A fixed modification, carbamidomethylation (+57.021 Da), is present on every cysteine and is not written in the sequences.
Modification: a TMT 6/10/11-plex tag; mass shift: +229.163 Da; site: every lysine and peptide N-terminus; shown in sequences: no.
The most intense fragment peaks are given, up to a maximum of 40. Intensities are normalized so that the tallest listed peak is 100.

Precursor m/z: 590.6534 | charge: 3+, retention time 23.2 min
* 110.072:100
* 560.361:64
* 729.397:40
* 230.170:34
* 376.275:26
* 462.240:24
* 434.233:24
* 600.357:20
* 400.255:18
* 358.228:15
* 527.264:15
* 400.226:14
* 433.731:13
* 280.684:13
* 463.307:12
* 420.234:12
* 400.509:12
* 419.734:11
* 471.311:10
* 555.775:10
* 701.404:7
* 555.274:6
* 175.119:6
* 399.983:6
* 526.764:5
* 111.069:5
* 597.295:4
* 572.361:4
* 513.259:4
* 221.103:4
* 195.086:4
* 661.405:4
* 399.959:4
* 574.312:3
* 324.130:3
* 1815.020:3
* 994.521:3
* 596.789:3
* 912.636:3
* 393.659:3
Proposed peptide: QLEEHGEGTPSK (0.99)
Chemical formula: C70[13C]8H126N18[15N]2O26; Theoretical neutral mass: 1768.9361 Da; Precursor error: +1.3 ppm; Share of listed intensity explained: 72%; Bonds covered: 11 of 11; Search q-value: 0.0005; From protein: 28S rRNA (cytosine-C(5))-methyltransferase (Nsun5, A6J0D2); Residues: 315-326; Species: Rattus norvegicus; Observed mass: 1768.938 Da; Residues the ladder does not order: none
Explained peaks: 110.07 (imm(H)), 560.36 (y3), 729.40 (b4), 230.17 (whole tag), 376.28 (y1), 462.24 (b6^2), 600.36 (b3), 358.23 (b1), 433.73 (b5^2), 280.68 (y3^2), 463.31 (y2), 471.31 (b2), 701.40 (y5-NH3), 555.27 (b8^2), 526.76 (b7^2), 597.30 (b9-H2O^2 M+1), 572.36 (a3), 195.09 (int HG), 661.41 (y4), 324.13 (int EHG), 596.79 (b9-H2O^2)

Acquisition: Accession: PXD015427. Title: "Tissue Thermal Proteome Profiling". The analysed material came from Rattus norvegicus. Enzymatic digestion was performed using trypsin. Fragmentation was carried out by HCD, with Q Exactive as the instrument.